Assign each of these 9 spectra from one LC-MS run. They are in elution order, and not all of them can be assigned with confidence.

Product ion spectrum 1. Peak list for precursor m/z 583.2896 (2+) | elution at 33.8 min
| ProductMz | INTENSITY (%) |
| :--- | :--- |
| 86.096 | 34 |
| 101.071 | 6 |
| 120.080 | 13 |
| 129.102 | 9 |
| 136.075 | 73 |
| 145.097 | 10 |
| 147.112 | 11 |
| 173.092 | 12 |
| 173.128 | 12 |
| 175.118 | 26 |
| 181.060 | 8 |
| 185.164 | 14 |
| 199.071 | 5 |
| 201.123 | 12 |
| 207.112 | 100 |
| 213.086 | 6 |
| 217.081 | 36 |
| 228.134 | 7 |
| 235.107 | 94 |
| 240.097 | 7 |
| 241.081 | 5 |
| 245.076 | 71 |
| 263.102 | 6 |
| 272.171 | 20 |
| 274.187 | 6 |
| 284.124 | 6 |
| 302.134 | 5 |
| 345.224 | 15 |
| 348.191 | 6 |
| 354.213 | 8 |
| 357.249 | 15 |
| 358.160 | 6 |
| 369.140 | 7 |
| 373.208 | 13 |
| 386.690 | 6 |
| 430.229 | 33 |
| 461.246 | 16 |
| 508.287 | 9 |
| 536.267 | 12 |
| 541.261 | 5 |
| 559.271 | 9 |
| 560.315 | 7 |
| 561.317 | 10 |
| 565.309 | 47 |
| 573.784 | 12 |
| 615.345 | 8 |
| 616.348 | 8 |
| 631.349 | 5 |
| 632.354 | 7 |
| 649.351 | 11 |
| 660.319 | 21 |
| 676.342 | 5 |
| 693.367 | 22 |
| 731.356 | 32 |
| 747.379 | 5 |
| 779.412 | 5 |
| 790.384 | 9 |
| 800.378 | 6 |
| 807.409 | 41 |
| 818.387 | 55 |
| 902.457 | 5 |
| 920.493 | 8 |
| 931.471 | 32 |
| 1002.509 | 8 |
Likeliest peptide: DEINQGYAVR isolated at M+1
Assignment confidence: 99%
Share of listed intensity explained: 37%
Interpreted peaks: 86.096 imm L/I, 101.071 imm Q, 136.075 imm Y, 175.118 y1, 217.081 a2, 245.076 b2, 274.187 y2, 345.224 y3, 358.160 b3, 508.287 y4, 565.309 y5, 573.784 precursor-18(2+), 676.342 y6-17, 693.367 y6, 790.384 y7-17, 807.409 y7, 920.493 y8

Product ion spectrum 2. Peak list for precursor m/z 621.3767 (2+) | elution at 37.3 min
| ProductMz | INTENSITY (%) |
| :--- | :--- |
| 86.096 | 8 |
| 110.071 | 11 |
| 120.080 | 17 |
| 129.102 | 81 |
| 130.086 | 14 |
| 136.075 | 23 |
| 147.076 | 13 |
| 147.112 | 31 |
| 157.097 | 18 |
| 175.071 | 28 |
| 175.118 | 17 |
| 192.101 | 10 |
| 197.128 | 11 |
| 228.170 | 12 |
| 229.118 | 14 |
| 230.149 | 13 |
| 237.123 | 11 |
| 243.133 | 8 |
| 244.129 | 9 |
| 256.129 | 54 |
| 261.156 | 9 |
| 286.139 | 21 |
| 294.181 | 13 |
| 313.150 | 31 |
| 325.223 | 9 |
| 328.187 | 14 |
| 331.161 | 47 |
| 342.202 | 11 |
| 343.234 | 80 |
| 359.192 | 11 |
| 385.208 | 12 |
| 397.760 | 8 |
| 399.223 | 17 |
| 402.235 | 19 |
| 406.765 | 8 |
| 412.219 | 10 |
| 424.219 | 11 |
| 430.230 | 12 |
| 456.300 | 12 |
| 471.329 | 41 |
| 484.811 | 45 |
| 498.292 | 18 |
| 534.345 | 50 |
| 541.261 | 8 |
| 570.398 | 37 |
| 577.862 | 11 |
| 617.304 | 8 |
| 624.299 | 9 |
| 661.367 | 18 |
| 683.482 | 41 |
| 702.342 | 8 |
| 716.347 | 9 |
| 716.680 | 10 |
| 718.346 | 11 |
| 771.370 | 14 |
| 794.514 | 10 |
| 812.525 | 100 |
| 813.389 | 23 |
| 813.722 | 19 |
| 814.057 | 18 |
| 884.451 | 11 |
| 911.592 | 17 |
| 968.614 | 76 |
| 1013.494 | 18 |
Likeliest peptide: unassigned

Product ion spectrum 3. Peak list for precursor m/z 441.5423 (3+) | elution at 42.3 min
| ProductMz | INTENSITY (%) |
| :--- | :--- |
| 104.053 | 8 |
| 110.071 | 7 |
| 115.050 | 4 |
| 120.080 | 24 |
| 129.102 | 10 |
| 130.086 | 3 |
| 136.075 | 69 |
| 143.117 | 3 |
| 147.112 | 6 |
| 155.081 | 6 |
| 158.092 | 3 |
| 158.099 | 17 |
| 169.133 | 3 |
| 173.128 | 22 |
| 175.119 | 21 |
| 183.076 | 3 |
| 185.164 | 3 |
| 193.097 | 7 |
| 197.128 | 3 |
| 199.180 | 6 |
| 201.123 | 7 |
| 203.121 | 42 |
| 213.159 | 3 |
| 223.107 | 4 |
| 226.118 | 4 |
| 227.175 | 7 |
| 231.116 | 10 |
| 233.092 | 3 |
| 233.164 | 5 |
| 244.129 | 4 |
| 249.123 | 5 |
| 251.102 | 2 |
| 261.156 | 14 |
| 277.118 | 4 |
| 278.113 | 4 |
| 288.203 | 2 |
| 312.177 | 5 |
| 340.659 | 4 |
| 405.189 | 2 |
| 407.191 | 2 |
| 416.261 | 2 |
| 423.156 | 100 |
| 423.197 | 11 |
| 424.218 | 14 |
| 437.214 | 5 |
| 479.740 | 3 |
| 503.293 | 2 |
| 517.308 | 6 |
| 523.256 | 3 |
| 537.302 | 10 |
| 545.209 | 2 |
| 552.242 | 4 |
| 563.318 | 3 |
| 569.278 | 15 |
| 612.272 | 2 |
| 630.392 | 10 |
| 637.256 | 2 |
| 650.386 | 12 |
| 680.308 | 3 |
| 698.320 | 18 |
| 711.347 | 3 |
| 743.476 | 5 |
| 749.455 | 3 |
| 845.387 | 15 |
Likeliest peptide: NGDRLDVDFDR isolated at M+1
Assignment confidence: 45%
Interpreted peaks: 120.080 imm F, 158.092 y1-17, 175.119 y1, 437.214 y3, 552.242 y4

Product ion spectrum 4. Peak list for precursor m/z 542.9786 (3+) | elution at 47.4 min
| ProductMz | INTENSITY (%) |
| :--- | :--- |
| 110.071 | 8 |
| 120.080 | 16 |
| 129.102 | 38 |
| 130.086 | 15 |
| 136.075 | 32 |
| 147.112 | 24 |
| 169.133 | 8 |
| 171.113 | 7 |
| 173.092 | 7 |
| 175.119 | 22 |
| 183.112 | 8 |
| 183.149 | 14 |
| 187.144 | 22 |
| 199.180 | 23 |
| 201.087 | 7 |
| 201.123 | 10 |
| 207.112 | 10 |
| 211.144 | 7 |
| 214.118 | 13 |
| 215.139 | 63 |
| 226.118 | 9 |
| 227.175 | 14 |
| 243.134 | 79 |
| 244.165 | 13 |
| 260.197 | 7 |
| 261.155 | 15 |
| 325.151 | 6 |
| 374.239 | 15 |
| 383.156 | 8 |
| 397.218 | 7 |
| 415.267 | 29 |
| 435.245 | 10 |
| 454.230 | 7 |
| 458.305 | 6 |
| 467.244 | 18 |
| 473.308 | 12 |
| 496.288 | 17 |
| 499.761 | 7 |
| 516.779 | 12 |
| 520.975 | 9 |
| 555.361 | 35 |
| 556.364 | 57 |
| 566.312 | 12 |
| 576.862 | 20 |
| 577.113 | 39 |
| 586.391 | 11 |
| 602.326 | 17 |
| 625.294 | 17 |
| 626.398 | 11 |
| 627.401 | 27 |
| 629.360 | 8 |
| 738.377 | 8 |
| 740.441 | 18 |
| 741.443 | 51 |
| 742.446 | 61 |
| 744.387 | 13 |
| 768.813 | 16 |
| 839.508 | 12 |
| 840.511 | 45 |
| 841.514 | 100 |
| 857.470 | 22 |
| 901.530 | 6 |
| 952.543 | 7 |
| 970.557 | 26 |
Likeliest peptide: KGGPGVTQSDLLVINK isolated at M+1
Assignment confidence: 85%
Share of listed intensity explained: 13%
Interpreted peaks: 129.102 y1-18, 130.086 y1-17, 147.112 y1, 226.118 b3-17, 261.155 y2, 374.239 y3, 397.218 b5, 473.308 y4, 496.288 b6, 586.391 y5, 901.530 y8

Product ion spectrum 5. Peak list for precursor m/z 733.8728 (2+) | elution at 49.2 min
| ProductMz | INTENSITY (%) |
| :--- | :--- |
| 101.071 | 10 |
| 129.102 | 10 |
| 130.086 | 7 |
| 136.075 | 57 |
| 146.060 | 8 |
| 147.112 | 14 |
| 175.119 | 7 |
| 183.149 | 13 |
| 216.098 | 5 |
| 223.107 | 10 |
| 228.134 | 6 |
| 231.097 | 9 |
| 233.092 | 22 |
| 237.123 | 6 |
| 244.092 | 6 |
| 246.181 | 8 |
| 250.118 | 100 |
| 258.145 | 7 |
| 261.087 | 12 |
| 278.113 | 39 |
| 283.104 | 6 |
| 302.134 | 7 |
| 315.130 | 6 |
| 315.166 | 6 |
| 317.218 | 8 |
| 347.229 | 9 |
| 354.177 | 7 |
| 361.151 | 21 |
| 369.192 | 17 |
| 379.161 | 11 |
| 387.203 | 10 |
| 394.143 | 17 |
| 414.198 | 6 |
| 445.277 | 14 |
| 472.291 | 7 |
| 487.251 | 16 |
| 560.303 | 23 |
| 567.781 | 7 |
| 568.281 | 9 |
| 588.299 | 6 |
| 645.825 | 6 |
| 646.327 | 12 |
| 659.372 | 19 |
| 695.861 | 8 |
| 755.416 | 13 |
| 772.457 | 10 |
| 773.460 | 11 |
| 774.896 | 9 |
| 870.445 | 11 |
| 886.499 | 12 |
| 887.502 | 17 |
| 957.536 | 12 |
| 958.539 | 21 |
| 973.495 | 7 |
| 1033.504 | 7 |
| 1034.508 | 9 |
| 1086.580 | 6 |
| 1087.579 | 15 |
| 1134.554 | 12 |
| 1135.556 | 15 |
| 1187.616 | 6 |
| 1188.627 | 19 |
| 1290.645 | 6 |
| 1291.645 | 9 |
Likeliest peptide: NYTEANLVDQAVK isolated at M+2
Assignment confidence: 99%
Share of listed intensity explained: 63%
Interpreted peaks: 101.071 imm Q, 129.102 y1-18, 130.086 y1-17, 136.075 imm Y, 147.112 y1, 216.098 internal-DQ-28, 228.134 internal-NL, 231.097 internal-TE, 244.092 internal-DQ, 246.181 y2, 250.118 a2, 261.087 b2-17, 278.113 b2, 302.134 internal-TEA, 315.130 internal-EAN, 317.218 y3, 361.151 b3-18, 379.161 b3, 414.198 internal-VDQA, 445.277 y4, 560.303 y5, 659.372 y6, 772.457 y7, 773.460 y7 iso1, 886.499 y8, 887.502 y8 iso1, 957.536 y9, 958.539 y9 iso1, 1086.580 y10, 1087.579 y10 iso1, 1187.616 y11, 1188.627 y11 iso1

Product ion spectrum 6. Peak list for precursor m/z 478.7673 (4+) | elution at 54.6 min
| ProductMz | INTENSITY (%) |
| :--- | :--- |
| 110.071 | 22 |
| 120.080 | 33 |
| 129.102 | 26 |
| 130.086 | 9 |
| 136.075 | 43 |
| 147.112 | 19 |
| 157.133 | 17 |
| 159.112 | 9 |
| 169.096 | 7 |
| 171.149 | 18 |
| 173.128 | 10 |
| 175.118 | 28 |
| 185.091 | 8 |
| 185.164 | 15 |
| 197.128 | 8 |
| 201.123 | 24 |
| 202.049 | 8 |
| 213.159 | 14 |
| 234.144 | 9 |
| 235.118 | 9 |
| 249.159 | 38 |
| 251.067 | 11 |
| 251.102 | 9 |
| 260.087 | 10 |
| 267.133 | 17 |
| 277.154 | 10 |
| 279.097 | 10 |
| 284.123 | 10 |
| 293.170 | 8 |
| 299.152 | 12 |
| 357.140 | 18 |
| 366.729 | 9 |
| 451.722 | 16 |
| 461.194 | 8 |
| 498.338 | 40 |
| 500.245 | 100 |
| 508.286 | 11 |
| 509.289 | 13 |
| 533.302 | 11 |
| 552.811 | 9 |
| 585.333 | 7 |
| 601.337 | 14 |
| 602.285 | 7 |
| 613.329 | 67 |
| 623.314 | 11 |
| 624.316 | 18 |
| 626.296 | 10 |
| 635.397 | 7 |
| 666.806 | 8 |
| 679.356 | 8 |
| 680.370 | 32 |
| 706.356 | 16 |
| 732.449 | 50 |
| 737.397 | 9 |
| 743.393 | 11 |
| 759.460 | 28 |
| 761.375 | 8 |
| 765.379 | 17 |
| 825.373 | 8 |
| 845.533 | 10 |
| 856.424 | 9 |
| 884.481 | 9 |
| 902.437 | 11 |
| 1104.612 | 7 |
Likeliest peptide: LRDDLPPSGDLPHPLIR isolated at M+1
Assignment confidence: 99%
Share of listed intensity explained: 38%
Interpreted peaks: 110.071 imm H, 175.118 y1, 260.087 internal-SGD, 357.140 internal-PSGD, 366.729 y6(2+), 498.338 y4, 500.245 b4, 509.289 y9(2+), 552.811 y10(2+), 585.333 a5, 601.337 y11(2+), 613.329 b5, 635.397 y5, 732.449 y6, 845.533 y7, 1104.612 y10

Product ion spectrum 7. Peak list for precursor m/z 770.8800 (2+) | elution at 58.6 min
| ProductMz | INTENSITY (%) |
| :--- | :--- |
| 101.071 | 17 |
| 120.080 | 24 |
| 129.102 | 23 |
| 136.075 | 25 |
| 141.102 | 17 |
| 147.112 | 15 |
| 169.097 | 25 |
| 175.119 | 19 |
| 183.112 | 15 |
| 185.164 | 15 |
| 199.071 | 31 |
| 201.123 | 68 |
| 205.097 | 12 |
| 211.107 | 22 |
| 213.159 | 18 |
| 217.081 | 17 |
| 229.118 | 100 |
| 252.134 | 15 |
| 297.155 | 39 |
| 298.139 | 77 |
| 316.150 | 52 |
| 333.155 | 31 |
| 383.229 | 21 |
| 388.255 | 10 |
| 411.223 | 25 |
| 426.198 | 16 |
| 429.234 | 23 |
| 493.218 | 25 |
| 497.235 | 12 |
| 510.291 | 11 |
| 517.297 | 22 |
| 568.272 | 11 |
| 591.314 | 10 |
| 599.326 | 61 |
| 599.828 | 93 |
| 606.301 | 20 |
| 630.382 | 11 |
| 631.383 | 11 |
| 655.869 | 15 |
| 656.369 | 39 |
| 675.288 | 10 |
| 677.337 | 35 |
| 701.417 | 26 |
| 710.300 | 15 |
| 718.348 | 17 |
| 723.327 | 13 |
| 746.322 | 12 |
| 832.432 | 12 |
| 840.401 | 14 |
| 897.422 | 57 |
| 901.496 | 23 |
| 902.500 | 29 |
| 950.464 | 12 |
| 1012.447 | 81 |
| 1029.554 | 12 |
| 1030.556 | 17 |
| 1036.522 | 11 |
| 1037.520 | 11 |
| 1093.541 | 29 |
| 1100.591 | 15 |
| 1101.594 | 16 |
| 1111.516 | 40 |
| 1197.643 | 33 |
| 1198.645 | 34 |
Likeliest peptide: ESVLVDGYAINCTR isolated at M+1
Assignment confidence: 99%
Share of listed intensity explained: 33%
Interpreted peaks: 136.075 imm Y, 175.119 y1, 199.071 b2-18, 217.081 b2, 298.139 b3-18, 316.150 b3, 411.223 b4-18, 429.234 b4, 493.218 y4, 510.291 b5-18, 606.301 y5, 677.337 y6, 840.401 y7, 897.422 y8, 1012.447 y9, 1111.516 y10

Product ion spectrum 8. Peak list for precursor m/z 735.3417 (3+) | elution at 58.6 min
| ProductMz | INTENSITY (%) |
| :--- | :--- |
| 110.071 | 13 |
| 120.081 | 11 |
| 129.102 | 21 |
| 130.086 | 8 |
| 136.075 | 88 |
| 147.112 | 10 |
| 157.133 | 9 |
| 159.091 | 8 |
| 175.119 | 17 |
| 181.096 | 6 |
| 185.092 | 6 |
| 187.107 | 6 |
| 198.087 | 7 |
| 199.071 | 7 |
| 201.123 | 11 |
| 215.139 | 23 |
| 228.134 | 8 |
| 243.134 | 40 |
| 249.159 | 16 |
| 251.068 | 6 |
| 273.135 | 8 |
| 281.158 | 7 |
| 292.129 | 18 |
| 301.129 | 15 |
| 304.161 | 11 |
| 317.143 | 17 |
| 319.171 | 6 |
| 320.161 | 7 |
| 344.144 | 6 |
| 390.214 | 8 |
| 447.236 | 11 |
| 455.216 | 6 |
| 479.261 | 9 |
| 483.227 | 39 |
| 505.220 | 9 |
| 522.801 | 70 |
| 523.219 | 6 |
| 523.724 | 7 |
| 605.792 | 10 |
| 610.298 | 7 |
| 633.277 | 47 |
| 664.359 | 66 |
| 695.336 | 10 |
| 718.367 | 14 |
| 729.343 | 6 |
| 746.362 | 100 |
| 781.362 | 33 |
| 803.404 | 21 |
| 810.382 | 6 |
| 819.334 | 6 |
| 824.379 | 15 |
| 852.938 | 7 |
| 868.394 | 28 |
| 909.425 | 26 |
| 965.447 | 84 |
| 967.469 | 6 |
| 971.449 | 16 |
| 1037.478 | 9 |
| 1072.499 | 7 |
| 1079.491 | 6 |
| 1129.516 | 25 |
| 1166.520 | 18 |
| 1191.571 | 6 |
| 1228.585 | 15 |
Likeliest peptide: HYGFQLYQSNPSGNYGGWK isolated at M+1
Assignment confidence: 99%
Share of listed intensity explained: 57%
Interpreted peaks: 110.071 imm H, 120.081 imm F, 129.102 y1-18, 130.086 y1-17, 136.075 imm Y, 147.112 y1, 159.091 imm W, 185.092 internal-PS, 273.135 a2, 292.129 internal-YQ, 301.129 b2, 317.143 b5(2+), 390.214 y3, 447.236 y4, 455.216 b7(2+), 483.227 y9(2+), 505.220 b4, 610.298 y5, 633.277 b5, 718.367 a6, 746.362 b6, 781.362 y7, 868.394 y8, 909.425 b7, 965.447 y9, 1037.478 b8, 1079.491 y10, 1166.520 y11

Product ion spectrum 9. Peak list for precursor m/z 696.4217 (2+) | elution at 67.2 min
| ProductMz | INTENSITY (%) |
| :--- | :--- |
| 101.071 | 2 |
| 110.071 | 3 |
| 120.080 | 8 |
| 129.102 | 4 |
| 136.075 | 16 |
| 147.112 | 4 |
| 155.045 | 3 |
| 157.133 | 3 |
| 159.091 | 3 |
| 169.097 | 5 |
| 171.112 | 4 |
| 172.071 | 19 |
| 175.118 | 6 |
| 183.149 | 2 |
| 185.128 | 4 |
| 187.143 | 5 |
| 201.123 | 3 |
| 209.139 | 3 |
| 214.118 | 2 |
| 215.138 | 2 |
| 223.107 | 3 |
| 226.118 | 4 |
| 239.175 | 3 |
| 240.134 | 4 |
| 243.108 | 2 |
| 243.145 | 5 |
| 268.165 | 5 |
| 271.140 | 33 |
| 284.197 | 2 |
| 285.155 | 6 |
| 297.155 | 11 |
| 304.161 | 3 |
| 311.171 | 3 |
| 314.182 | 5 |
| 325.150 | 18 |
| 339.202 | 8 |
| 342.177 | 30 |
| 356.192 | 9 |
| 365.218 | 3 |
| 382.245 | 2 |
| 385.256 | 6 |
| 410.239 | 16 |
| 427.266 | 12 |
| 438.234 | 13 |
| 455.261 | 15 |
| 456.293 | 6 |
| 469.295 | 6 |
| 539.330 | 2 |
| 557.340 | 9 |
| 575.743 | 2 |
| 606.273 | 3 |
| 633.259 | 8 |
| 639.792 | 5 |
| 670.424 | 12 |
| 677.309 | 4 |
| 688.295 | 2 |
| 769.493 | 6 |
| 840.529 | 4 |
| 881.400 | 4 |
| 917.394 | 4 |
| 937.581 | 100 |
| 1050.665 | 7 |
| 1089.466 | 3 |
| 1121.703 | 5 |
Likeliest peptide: GNVALPAVLTAPIR
Assignment confidence: 99%
Share of listed intensity explained: 70%
Peptide ends: one end was not made by the enzyme
Interpreted peaks: 155.045 b2-17, 157.133 internal-AL-28, 169.097 internal-PA, 171.112 internal-VA, 172.071 b2, 175.118 y1, 185.128 internal-AL, 187.143 internal-LT-28, 214.118 internal-NV, 215.138 internal-LT, 243.145 a3, 268.165 internal-PAV, 271.140 b3, 284.197 internal-VAL, 285.155 internal-NVA, 314.182 a4, 325.150 b4-17, 342.177 b4, 385.256 y3, 427.266 a5, 438.234 b5-17, 455.261 b5, 456.293 y4, 469.295 y9(2+), 539.330 y5-18, 557.340 y5, 670.424 y6, 769.493 y7, 840.529 y8, 937.581 y9, 1050.665 y10, 1121.703 y11

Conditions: Conditions of this sample: organism: Aurantiochytrium limacinum; strain: ATCC MYA-1381. The protease here was trypsin. Tandem mass spectra were obtained on Orbitrap Fusion Lumos by means of HCD fragmentation.